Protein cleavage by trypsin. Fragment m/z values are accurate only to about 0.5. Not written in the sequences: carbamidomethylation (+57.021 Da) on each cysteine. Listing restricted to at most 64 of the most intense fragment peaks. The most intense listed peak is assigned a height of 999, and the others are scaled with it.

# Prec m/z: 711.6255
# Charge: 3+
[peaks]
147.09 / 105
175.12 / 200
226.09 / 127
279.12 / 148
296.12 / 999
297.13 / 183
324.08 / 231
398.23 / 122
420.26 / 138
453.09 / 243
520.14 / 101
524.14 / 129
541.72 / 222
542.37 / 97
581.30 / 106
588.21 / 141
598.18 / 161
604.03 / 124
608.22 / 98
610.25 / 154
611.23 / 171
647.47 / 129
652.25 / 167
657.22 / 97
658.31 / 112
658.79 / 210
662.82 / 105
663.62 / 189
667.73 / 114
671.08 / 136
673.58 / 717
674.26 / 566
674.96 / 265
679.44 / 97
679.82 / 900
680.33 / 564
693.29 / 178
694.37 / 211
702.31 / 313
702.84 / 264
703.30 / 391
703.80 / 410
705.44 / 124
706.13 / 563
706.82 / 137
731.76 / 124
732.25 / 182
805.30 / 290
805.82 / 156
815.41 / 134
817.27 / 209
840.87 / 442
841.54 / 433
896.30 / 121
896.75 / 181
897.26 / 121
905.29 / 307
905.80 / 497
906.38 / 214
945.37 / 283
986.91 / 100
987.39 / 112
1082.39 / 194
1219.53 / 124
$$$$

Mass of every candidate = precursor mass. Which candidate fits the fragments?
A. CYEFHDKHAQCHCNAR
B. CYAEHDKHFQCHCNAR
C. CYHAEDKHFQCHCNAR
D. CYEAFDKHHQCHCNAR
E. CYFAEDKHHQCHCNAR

D (CYEAFDKHHQCHCNAR). b and y ion matches: 11 for A, 13 for B, 11 for C, 20 for D and 17 for E.

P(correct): 99%
Fragment ions: 296.12 (a2) | 674.26 (y10^2) | 905.80 (y14^2) | 840.87 (y13^2) | 805.30 (y12^2) | 945.37 (y7) | 453.09 (b3) | 324.08 (b2) | 541.72 (y8^2) | 658.79 (b10^2) | 817.27 (y6) | 175.12 (y1) | 1082.39 (y8) | 732.25 (y11^2) | 610.25 (y9^2) | 524.14 (b4) | 1219.53 (y9) | 896.30 (b7-H2O) | 987.39 (y15^2) | 520.14 (y4) | 657.22 (y5)